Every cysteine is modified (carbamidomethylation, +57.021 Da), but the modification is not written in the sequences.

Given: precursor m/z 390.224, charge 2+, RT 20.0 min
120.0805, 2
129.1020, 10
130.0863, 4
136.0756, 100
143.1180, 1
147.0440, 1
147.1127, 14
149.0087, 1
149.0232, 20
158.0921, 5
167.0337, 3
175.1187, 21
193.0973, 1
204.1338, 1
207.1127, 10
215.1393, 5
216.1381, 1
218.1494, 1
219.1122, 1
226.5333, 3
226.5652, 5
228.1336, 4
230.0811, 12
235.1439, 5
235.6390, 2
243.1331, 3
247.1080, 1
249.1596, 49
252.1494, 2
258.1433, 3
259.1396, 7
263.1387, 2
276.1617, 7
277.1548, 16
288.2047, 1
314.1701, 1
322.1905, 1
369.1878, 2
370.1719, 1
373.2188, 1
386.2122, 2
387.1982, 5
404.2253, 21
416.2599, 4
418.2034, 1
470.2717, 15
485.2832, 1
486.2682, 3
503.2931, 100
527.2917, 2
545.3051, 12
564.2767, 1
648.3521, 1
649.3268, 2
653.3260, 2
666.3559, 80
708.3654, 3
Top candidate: LYVAGTR
ID confidence: high, 99%
Competing matches: none in contention
Modifications: none
Elemental formula: C35H58N10O10
Intensity explained: 72%
Bonds covered: 4 of 6
From protein: Uncharacterized protein (Ferpe_1313, H9UCZ7)
Location: 589-595
Measured neutral mass: 778.433 Da
Termini: one end was not made by the enzyme
Order taken from the database: A4-T6
Fragment assignments: 136.0756 -> imm Y, 503.2931 -> y5, 666.3559 -> y6, 249.1596 -> a2, 404.2253 -> y4, 175.1187 -> y1, 277.1548 -> b2, 259.1396 -> b2-H2O, 235.1439 -> internal-YV-CO, 387.1982 -> y4-NH3, 158.0921 -> y1-NH3, 228.1336 -> internal-VAG, 486.2682 -> b5-H2O, 649.3268 -> y6-NH3, 263.1387 -> internal-YV, 386.2122 -> y4-H2O, 252.1494 -> y5 2+, 648.3521 -> y6-H2O, 485.2832 -> y5-H2O

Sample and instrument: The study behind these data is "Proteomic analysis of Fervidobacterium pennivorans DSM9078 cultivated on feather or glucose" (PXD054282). The biological source of the sample is Fervidobacterium pennivorans DSM 9078. Experimental condition: strain: DSM 9078; genome: CP003260. Protease: trypsin. Source instrument: Orbitrap Exploris 480.